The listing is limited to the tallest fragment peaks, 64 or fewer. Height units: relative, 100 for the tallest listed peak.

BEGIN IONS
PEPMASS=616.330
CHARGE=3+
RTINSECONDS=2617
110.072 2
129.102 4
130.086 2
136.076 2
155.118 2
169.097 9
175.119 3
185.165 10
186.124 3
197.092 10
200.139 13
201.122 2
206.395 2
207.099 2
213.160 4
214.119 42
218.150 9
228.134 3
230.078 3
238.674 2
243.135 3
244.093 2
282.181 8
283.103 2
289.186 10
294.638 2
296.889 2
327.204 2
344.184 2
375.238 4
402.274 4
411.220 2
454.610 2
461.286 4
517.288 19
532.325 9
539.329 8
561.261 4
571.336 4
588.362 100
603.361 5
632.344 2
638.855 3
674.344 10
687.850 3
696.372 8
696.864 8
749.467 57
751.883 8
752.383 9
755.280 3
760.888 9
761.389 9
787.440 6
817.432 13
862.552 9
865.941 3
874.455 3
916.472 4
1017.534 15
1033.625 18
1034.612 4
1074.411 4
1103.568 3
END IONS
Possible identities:
  VNIEDNEGNLPLHLAAK: confident
PTMs: none
Calculated monoisotopic mass: 1845.9585 Da
Intensity explained: 55%
Species: Homo sapiens
Assigned peaks:
H immonium 110.072
y1-H2O 129.102
y1-NH3 130.086
a2 186.124
b2-NH3 197.092
y2-H2O 200.139
y2-NH3 201.122
b2 214.119
y2 218.150
internal NI 228.134
internal DN 230.078
internal IE 243.135
internal NE 244.093
y3 289.186
b3 327.204
y7++ 375.238
y4 402.274
internal LPLH 461.286
internal PLHLA 532.325
y5 539.329
internal PLHLAA 603.361
y12++ 638.855
y13-NH3++ 687.850
y13++ 696.372
y7 749.467
y14-H2O++ 751.883
y14-NH3++ 752.383
y14++ 760.888
y14++ 13C 761.389
y15++ 817.432
y8 862.552
y16-NH3++ 865.941
y16++ 874.455
y10 1033.625

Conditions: This one is from Homo sapiens. Fragmentation mode: HCD.